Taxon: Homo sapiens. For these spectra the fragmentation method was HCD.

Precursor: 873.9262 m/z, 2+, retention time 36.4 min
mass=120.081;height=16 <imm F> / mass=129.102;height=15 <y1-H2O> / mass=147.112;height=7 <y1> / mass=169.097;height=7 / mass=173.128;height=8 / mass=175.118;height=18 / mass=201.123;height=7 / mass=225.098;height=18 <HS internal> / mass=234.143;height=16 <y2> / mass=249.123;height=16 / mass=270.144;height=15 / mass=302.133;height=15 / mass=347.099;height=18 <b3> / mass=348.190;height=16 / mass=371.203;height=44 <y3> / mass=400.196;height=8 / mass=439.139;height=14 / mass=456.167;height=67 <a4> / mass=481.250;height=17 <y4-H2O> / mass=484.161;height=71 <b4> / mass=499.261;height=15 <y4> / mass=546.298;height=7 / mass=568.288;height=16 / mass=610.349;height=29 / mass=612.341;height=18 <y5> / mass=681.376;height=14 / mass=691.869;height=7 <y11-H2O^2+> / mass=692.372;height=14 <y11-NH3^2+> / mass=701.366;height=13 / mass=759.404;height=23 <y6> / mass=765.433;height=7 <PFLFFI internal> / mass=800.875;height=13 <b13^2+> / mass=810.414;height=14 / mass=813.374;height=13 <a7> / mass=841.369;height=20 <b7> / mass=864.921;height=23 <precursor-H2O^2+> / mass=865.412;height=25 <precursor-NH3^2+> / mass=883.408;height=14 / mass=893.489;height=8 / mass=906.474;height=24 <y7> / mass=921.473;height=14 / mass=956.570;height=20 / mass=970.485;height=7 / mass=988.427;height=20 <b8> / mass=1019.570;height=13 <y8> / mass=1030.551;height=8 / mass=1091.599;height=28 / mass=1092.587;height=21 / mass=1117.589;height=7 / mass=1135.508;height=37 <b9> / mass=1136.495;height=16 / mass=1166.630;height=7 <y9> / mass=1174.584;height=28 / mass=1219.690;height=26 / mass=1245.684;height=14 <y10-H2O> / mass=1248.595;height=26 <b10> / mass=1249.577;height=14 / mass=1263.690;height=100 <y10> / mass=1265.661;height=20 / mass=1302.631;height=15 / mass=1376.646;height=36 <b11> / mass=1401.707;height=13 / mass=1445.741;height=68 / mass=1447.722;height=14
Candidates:
1) C(cam)ADHPFLFFIQHSK	99%
Modifications: carbamidomethylation on C1
Chemical formula: C82H115N21O20S
Calculated monoisotopic mass: 1745.8348 Da
Bond coverage: 11 of 13
From protein: Serpin B6 (SERPINB6, P35237)
Position in protein: 350-363
Species: Homo sapiens
Neutral mass: 1745.838 Da
Residues whose order the peaks leave open: C1-D3